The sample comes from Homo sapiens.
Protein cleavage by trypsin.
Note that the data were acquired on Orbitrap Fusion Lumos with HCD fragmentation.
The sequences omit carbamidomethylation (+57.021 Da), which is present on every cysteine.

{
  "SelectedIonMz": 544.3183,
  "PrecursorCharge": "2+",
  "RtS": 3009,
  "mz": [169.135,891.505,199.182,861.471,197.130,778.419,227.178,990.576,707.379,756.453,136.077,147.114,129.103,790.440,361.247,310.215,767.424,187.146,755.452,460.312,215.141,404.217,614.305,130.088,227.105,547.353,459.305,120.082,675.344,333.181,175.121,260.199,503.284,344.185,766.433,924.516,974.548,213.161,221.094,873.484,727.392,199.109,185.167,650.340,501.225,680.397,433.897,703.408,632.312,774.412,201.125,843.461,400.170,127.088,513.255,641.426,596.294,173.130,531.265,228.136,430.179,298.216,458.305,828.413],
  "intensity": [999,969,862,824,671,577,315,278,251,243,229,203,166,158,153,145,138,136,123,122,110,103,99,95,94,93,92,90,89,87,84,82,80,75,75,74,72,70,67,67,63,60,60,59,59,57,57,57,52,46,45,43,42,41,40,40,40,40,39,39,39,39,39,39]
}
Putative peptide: PVIACSVTIK
Assignment confidence: 0.99
PTMs: only the fixed ones
Elemental formula: C48H86N12O14S
Theoretical neutral mass: 1086.6107 Da
Bond coverage: 9 of 9
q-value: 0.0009
Species: Homo sapiens
Precursor neutral mass: 1086.622 Da
Peaks accounted for:
| m/z | ion |
|---|---|
| 147.114 | y1 |
| 260.199 | y2 |
| 361.247 | y3 |
| 460.312 | y4 |
| 547.353 | y5 |
| 707.379 | y6 |
| 778.419 | y7 |
| 891.505 | y8 |
| 990.576 | y9 |
| 197.130 | b2 |
| 310.215 | b3 |
| 727.392 | b7 |
| 129.103 | y1-H2O |
| 130.088 | y1-NH3 |
| 873.484 | y8-H2O |
| 169.135 | a2 |
| 173.130 | int VT-CO |
| 185.167 | int VI-CO |
| 187.146 | int TI-CO |
| 201.125 | int VT |
| 213.161 | int VI |
| 215.141 | int TI |